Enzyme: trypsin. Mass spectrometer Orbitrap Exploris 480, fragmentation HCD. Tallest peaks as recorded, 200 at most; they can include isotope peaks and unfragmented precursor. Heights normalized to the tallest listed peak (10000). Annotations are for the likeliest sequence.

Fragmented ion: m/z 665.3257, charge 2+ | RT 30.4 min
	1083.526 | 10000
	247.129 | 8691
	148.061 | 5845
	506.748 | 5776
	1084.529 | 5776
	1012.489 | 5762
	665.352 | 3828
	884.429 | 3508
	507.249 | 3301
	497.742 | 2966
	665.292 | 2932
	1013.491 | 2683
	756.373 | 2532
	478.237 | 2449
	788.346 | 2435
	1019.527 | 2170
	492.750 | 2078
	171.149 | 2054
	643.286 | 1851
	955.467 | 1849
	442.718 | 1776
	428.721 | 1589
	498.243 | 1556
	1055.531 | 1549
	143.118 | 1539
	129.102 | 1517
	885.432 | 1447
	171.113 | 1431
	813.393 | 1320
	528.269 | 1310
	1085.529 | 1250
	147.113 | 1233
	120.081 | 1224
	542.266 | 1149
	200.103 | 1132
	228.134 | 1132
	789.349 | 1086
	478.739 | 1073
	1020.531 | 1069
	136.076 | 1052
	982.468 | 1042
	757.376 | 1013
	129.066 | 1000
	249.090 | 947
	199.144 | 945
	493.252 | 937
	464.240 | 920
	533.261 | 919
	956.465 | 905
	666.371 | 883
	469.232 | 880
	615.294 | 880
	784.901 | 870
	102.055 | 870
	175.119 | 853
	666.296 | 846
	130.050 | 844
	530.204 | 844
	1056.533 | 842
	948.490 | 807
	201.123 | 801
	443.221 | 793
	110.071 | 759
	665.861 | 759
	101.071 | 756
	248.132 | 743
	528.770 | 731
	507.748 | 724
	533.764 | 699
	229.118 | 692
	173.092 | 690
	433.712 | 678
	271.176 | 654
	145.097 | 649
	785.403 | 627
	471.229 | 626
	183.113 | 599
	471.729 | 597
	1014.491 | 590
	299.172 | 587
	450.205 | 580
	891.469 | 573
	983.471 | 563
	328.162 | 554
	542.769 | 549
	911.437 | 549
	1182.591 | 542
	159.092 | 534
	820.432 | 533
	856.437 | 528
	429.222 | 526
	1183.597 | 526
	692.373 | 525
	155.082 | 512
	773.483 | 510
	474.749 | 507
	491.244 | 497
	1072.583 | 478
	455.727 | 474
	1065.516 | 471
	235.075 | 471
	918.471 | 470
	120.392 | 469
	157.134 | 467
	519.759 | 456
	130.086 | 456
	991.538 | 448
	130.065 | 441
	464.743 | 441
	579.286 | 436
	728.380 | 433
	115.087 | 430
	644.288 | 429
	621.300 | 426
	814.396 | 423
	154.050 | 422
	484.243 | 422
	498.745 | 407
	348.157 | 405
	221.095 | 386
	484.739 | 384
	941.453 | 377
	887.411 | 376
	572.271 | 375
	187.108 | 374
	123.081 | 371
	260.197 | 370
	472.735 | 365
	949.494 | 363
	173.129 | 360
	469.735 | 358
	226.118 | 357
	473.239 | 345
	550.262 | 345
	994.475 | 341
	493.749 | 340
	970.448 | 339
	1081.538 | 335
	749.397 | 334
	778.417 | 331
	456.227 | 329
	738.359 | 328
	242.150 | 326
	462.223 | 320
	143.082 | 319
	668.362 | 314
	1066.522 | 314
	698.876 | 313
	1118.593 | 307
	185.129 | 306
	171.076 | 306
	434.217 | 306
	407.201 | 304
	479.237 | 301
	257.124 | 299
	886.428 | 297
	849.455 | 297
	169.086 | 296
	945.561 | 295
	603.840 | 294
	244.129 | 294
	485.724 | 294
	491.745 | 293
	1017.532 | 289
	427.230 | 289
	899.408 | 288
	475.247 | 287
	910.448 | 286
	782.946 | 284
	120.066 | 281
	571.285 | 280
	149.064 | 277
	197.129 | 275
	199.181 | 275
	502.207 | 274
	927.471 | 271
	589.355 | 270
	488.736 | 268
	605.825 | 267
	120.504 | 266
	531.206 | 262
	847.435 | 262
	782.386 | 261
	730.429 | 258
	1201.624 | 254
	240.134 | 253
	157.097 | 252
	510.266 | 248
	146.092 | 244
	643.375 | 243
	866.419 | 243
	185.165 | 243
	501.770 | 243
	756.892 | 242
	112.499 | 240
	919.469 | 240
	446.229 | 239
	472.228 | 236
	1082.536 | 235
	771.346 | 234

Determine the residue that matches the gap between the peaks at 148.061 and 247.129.
With a residue mass of 99.068, valine (V) matches the gap of 99.068.

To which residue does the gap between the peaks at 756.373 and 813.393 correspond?
Here the gap is 57.020, a match for glycine (G) with its residue mass of 57.021.

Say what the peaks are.
  101.07 internal GA-CO
  102.06 immonium E
  110.07 immonium H
  115.09 internal AA-CO
  129.07 internal GA
  130.05 y1-H2O
  143.08 internal AA
  143.12 internal LG-CO
  148.06 y1
  149.06 y1 13C
  171.08 b2-CH4SO
  171.11 internal LG
  200.10 internal GAA
  221.10 internal M(ox)T-CO
  228.13 internal GAV
  229.12 y2-H2O
  235.08 b2
  242.15 internal LGA
  247.13 y2
  248.13 y2 13C
  249.09 internal M(ox)T
  257.12 internal GAAG
  299.17 internal AGAV
  407.20 b8(2+)
  433.71 b9-H2O(2+)
  434.22 b9-H2O(2+) 13C
  442.72 b9(2+)
  443.22 b9(2+) 13C
  446.23 y5
  469.23 b10-H2O(2+)
  469.74 b10-H2O(2+) 13C
  478.24 b10(2+)
  478.74 b10(2+) 13C
  479.24 b10(2+) 13C2
  497.74 b11-H2O(2+)
  498.24 b11-H2O(2+) 13C
  498.75 b11-H2O(2+) 13C2
  502.21 a5
  506.75 b11(2+)
  507.25 b11(2+) 13C
  507.75 b11(2+) 13C2
  530.20 b5
  531.21 b5 13C
  533.26 b12-H2O(2+)
  533.76 b12-H2O(2+) 13C
  542.27 b12(2+)
  542.77 b12(2+) 13C
  579.29 b6-CH4SO
  615.29 a6
  643.29 b6
  644.29 b6 13C
  692.37 b7-CH4SO
  728.38 a7
  738.36 b7-H2O
  749.40 b8-CH4SO
  756.37 b7
  757.38 b7 13C
  785.40 a8
  813.39 b8
  814.40 b8 13C
  820.43 b9-CH4SO
  856.44 a9
  866.42 b9-H2O
  884.43 b9
  885.43 b9 13C
  886.43 b9 13C2
  891.47 b10-CH4SO
  927.47 a10
  948.49 b11-CH4SO
  949.49 b11-CH4SO 13C
  955.47 b10
  956.47 b10 13C
  994.48 b11-H2O
  1012.49 b11
  1013.49 b11 13C
  1014.49 b11 13C2
  1019.53 b12-CH4SO
  1020.53 b12-CH4SO 13C
  1055.53 a12
  1056.53 a12 13C
  1065.52 b12-H2O
  1066.52 b12-H2O 13C
  1083.53 b12
  1084.53 b12 13C
  1085.53 b12 13C2
  1118.59 b13-CH4SO
  1182.59 b13
  1183.60 b13 13C

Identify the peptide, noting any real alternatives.
- SM(ox)TGHLLGAAGAVE	very high

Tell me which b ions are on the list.
b2, b5, b6, b7, b8, b9, b10, b11, b12 and b13.

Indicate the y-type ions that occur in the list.
y1, y2 and y5.

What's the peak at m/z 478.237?
For m/z 478.237, the assignment is b10(2+): the first 10 residues (SMTGHLLGAA), charge 2+.

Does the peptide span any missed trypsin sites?
No missed sites.